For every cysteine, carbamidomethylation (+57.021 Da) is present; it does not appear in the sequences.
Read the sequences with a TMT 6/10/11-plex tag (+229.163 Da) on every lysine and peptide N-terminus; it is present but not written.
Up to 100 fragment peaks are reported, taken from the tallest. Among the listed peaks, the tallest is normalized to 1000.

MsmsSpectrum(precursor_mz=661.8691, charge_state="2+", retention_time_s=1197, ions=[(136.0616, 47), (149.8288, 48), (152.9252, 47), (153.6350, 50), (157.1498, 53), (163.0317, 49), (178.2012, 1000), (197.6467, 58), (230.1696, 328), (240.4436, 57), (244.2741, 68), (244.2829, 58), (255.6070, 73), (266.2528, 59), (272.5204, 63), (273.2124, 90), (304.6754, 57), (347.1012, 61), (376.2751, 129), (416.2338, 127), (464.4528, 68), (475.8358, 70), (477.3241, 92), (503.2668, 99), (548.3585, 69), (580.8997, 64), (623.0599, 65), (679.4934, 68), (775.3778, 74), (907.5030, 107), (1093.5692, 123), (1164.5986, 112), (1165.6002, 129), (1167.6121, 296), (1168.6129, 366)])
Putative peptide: ADSANSATK [99%]
Elemental formula: C49[13C]8H97N13[15N]2O20; Monoisotopic mass: 1321.7243 Da; Share of listed intensity explained: 26%; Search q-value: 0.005; Protein match: FYN-binding protein 1 (Fyb1, O35601); Protein positions: 362-370; Measured neutral mass: 1321.724 Da
Labelled peaks: whole tag (230.1696) | y(1) (376.2751) | b(2) (416.2338) | y(7) (907.5030) | b(3) (503.2668) | y(2) (477.3241) | a(1) (273.2124) | b(6) (775.3778) | y(3) (548.3585)

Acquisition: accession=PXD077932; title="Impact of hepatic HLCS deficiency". organism=Mus musculus. Recorded for this sample: run type: fraction series; material: liver; genotype: Hlcs floxed; time: 24 h fasted; tmt mix: eGFP-injected control and iCre-injected Hlcs liver knockout; fraction: 18. Protease: trypsin. Instrument: Orbitrap Fusion Lumos; fragmentation: HCD.